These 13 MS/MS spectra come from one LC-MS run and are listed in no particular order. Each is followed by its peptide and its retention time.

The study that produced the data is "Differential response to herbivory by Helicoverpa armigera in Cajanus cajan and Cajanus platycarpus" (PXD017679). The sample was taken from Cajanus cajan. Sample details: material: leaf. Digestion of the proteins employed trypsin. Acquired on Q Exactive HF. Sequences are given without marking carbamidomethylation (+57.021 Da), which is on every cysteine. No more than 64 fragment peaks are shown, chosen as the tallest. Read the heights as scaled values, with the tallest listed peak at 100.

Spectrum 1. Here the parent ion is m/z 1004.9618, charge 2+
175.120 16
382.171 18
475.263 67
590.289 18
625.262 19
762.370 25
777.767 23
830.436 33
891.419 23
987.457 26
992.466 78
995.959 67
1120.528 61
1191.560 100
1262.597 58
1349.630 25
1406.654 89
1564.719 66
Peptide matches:
1. QGTGTGTGSAAQTEATDNVSR (prob. 0.99)
Explained peaks:
175.120	y1
475.263	y4
590.289	y5
762.370	y7
891.419	y8
992.466	y9
1120.528	y10
1191.560	y11
1262.597	y12
1349.630	y13
1406.654	y14
1564.719	y16
995.959	prec-H2O++
tR = 30.7 min

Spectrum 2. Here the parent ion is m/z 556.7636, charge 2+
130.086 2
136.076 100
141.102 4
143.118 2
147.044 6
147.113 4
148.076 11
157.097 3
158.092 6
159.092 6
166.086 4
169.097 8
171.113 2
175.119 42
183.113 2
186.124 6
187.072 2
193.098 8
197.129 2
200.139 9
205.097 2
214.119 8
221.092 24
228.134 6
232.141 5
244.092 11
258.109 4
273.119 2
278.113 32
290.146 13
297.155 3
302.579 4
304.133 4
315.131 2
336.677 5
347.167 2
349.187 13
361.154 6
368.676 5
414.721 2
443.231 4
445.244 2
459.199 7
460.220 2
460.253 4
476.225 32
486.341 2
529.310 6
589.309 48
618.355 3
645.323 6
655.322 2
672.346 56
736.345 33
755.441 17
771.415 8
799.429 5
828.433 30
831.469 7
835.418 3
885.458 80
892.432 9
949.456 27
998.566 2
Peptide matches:
1. YGGVM[+15.9949]LWDR (prob. 0.85)
2. YGGVM[+15.9949]IWDR (prob. 0.10)
Explained peaks (top candidate):
175.119	y1
290.146	y2
476.225	y3
589.309	y4
736.345	y5
368.676	y5++
835.418	y6
892.432	y7
949.456	y8
221.092	b2
278.113	b3
158.092	y1-NH3
273.119	y2-NH3
459.199	y3-NH3
672.346	y5-CH4SO
336.677	y5-CH4SO++
771.415	y6-CH4SO
828.433	y7-CH4SO
885.458	y8-CH4SO
460.220	b5-CH4SO
193.098	a2
157.097	GV internal
214.119	GGV internal
304.133	GVM[+15.9949] internal
361.154	GGVM[+15.9949] internal
136.076	Y immonium
159.092	W immonium
tR = 63.4 min

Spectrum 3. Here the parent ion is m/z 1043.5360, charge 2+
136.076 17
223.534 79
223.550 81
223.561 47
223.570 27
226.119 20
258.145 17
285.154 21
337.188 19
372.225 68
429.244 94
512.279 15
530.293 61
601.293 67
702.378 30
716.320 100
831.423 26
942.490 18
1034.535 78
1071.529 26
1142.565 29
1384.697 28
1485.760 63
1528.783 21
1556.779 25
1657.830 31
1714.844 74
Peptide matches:
1. VRTEDDLLEAIETATGPQK (prob. 0.99)
Explained peaks:
372.225	y3
429.244	y4
530.293	y5
702.378	y7
831.423	y8
601.293	b5
716.320	b6
942.490	b8
1071.529	b9
1142.565	b10
1384.697	b12
1485.760	b13
1556.779	b14
1657.830	b15
1714.844	b16
258.145	y2-NH3
512.279	y5-H2O
1528.783	a14
1034.535	prec-H2O++
226.119	PQ internal
tR = 88.9 min

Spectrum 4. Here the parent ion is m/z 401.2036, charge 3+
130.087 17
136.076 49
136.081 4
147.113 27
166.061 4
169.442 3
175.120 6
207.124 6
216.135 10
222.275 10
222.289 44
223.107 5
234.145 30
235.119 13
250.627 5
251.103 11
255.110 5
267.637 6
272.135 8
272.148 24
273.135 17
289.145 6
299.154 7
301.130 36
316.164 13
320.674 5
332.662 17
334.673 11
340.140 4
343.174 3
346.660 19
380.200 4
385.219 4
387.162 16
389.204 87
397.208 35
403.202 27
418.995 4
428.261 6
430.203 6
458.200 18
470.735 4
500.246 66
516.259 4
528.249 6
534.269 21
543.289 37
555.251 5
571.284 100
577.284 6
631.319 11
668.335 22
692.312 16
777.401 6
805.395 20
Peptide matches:
1. LDRDAPHYSK (prob. 0.99)
Explained peaks:
147.113	y1
234.145	y2
397.208	y3
534.269	y4
267.637	y4++
631.319	y5
316.164	y5++
273.135	y7+++
385.219	b3
500.246	b4
250.627	b4++
571.284	b5
668.335	b6
334.673	b6++
805.395	b7
403.202	b7++
528.249	b9++
130.087	y1-NH3
216.135	y2-H2O
516.259	y4-H2O
543.289	a5
777.401	a7
207.124	PH-CO internal
223.107	YS-CO internal
235.119	PH internal
251.103	YS internal
272.135	DR internal
301.130	HY internal
343.174	RDA internal
387.162	DRD internal
458.200	DRDA internal
136.076	Y immonium
tR = 20.9 min

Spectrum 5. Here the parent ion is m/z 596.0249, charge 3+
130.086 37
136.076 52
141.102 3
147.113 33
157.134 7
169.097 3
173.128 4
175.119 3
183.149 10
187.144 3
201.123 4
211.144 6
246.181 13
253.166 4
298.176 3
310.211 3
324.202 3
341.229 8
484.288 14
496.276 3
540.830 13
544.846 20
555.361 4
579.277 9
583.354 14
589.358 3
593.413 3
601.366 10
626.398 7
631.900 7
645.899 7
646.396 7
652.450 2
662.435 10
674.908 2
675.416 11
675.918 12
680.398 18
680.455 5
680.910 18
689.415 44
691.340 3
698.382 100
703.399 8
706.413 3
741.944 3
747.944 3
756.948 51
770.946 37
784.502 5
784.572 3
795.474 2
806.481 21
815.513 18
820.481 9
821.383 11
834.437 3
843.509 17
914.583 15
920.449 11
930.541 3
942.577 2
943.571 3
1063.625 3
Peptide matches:
1. ALRLEDLRIPISYVK (prob. 0.99)
Explained peaks:
147.113	y1
246.181	y2
496.276	y4
706.413	y6
544.846	y9++
341.229	b3
583.354	b5
698.382	b6
484.288	b8++
540.830	b9++
589.358	b10++
645.899	b11++
689.415	b12++
770.946	b13++
820.481	b14++
130.086	y1-NH3
324.202	b3-NH3
1063.625	b9-NH3
157.134	a2
555.361	a5
173.128	IS-CO internal
183.149	IP-CO internal
201.123	IS internal
211.144	IP internal
298.176	PIS internal
136.076	Y immonium
646.396	b11++ isotope
tR = 88.2 min

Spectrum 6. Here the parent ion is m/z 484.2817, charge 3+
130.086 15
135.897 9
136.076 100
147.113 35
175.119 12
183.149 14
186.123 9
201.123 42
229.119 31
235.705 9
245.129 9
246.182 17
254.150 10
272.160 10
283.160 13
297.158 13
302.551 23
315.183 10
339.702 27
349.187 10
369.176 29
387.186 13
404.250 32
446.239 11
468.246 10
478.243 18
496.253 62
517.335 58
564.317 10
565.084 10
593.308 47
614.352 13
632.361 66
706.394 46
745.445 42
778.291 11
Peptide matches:
1. YGKFPIIDLGTVK (prob. 0.99)
Explained peaks:
147.113	y1
246.182	y2
404.250	y4
517.335	y5
632.361	y6
745.445	y7
349.187	b3
496.253	b4
593.308	b5
297.158	b5++
706.394	b6
130.086	y1-NH3
614.352	y6-H2O
478.243	b4-H2O
186.123	GK internal
201.123	TV internal
229.119	ID internal
245.129	FP internal
254.150	LGT-H2O internal
272.160	LGT internal
387.186	DLGT internal
136.076	Y immonium
tR = 82.5 min

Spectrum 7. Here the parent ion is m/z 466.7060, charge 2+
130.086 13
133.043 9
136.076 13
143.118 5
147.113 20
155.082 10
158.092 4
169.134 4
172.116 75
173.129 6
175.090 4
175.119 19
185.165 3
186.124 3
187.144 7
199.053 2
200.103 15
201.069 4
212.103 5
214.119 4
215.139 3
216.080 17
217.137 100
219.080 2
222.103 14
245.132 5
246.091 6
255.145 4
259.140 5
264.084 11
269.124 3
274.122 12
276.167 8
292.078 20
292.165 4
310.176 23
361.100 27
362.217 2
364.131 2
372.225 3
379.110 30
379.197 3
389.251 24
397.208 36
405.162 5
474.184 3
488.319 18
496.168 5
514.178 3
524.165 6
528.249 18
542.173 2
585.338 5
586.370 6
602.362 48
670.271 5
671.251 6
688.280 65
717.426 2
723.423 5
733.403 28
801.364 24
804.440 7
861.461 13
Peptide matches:
1. MICMSYK (prob. 0.99)
Explained peaks:
147.113	y1
310.176	y2
397.208	y3
528.249	y4
688.280	y5
801.364	y6
245.132	b2
405.162	b3
130.086	y1-NH3
292.165	y2-H2O
379.197	y3-H2O
670.271	y5-H2O
671.251	y5-NH3
217.137	a2
361.100	CMS-H2O internal
379.110	CMS internal
542.173	CMSY internal
133.043	C(cam) immonium
136.076	Y immonium
tR = 46.4 min

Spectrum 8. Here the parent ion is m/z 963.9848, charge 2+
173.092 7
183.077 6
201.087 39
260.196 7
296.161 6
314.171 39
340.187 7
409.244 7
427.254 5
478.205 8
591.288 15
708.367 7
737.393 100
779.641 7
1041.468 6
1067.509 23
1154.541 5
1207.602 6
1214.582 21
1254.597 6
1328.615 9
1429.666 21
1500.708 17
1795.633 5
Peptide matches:
1. EALLATNFSQDPHQDIK (prob. 0.99)
Explained peaks:
260.196	y2
737.393	y6
1067.509	y9
1214.582	y10
1328.615	y11
1429.666	y12
1500.708	y13
201.087	b2
314.171	b3
427.254	b4
183.077	b2-H2O
296.161	b3-H2O
409.244	b4-H2O
173.092	a2
478.205	QDPH internal
591.288	PHQDI internal
tR = 63.6 min

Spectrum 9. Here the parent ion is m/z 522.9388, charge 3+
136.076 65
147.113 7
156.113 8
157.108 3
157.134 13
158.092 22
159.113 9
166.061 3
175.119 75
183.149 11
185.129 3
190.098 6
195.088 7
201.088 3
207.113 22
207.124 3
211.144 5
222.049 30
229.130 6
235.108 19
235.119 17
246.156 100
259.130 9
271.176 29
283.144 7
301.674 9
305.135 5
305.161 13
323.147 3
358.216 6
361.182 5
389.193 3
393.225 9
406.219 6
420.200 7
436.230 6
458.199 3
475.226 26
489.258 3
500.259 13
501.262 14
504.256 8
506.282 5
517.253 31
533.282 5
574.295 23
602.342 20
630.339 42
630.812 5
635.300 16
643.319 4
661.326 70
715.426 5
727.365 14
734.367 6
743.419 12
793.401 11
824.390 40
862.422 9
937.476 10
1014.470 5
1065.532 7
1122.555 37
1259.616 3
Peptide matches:
1. IPPHGQIYSVNDAR (prob. 0.99)
Explained peaks:
175.119	y1
246.156	y2
361.182	y3
475.226	y4
574.295	y5
661.326	y6
824.390	y7
937.476	y8
1065.532	y9
1122.555	y10
1259.616	y11
727.365	y13++
211.144	b2
630.339	b6
743.419	b7
157.108	y1-H2O
158.092	y1-NH3
229.130	y2-NH3
458.199	y4-NH3
643.319	y6-H2O
183.149	a2
602.342	a6
715.426	a7
195.088	HG internal
207.124	PH-CO internal
235.119	PH internal
323.147	HGQ internal
389.193	PPHG internal
420.200	PHGQ internal
436.230	HGQI internal
517.253	PPHGQ internal
533.282	PHGQI internal
136.076	Y immonium
tR = 42.4 min

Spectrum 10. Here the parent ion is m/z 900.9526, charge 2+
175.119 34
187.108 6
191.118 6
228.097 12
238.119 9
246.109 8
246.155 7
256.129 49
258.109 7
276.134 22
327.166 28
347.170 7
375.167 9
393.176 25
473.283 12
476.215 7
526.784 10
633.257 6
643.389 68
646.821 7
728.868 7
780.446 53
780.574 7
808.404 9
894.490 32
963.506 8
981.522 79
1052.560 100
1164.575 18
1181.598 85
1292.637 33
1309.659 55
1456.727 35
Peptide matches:
1. VSSAFQEASNHGLNIAR (prob. 0.99)
Explained peaks:
175.119	y1
246.155	y2
473.283	y4
643.389	y6
780.446	y7
894.490	y8
981.522	y9
1052.560	y10
526.784	y10++
1181.598	y11
1309.659	y12
1456.727	y13
728.868	y13++
187.108	b2
963.506	y9-H2O
1164.575	y11-NH3
1292.637	y12-NH3
646.821	y12-NH3++
256.129	b3-H2O
327.166	b4-H2O
228.097	SSA-H2O internal
246.109	SSA internal
258.109	QE internal
276.134	FQ internal
347.170	AFQ internal
393.176	SSAF internal
476.215	AFQE internal
tR = 57.3 min

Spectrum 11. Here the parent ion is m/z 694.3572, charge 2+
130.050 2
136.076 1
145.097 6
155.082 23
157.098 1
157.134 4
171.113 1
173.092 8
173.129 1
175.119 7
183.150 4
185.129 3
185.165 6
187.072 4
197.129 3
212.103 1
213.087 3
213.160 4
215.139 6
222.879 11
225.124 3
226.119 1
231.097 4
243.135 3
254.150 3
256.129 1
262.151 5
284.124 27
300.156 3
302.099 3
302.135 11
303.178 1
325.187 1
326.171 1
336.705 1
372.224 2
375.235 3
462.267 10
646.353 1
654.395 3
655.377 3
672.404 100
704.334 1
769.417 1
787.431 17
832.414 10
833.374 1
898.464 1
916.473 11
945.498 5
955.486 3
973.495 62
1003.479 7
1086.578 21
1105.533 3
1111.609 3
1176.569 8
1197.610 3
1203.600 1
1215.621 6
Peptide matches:
1. ATELGEDPISLSR (prob. 0.99)
Explained peaks:
175.119	y1
262.151	y2
375.235	y3
462.267	y4
672.404	y6
336.705	y6++
787.431	y7
916.473	y8
973.495	y9
1086.578	y10
1215.621	y11
173.092	b2
302.135	b3
654.395	y6-H2O
655.377	y6-NH3
769.417	y7-H2O
898.464	y8-H2O
955.486	y9-H2O
1197.610	y11-H2O
155.082	b2-H2O
284.124	b3-H2O
145.097	a2
171.113	LG internal
187.072	GE internal
213.087	DP internal
215.139	EL-CO internal
225.124	EL-H2O internal
231.097	TE internal
243.135	EL internal
300.156	ELG internal
302.099	GED internal
326.171	DPI internal
Probable second peptide in the scan: VIACIGETLEQR, 2+, precursor 694.87. Ions: b2 213.160, y2 303.178, y5 646.353, y7 832.414, y8 945.498, y9 1105.533, y10 1176.569
tR = 65.2 min

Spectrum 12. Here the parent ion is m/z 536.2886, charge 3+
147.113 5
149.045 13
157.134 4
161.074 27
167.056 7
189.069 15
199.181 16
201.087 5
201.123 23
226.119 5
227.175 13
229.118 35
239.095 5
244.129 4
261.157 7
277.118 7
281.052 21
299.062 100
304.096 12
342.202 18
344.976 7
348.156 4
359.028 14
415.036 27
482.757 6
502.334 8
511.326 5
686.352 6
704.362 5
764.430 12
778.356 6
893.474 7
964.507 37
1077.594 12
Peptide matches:
1. GMDLLLAEFDKINK (prob. 0.99)
Explained peaks:
147.113	y1
261.157	y2
502.334	y4
764.430	y6
893.474	y7
964.507	y8
482.757	y8++
1077.594	y9
189.069	b2
304.096	b3
244.129	y2-NH3
161.074	a2
342.202	DLL internal
348.156	AEF internal
tR = 98.6 min

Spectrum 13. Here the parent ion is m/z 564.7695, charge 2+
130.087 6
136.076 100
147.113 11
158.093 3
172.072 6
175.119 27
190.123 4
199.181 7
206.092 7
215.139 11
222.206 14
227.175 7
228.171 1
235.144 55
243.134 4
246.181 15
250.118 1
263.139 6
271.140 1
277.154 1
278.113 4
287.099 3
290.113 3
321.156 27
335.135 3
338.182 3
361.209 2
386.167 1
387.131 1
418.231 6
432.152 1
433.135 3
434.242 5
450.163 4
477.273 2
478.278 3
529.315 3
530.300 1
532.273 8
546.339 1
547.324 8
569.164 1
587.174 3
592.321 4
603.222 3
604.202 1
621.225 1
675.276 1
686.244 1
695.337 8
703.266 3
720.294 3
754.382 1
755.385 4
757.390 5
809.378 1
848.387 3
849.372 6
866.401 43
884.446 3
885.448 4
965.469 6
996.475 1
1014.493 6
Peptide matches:
1. YVGNYNGDVK (prob. 0.99)
Explained peaks:
147.113	y1
246.181	y2
361.209	y3
418.231	y4
532.273	y5
695.337	y6
809.378	y7
866.401	y8
965.469	y9
263.139	b2
130.087	y1-NH3
228.171	y2-H2O
848.387	y8-H2O
849.372	y8-NH3
235.144	a2
172.072	GN internal
250.118	NY-CO internal
271.140	VGN internal
278.113	NY internal
287.099	NGD internal
335.135	GNY internal
386.167	NGDV internal
450.163	YNGD internal
136.076	Y immonium
tR = 32.6 min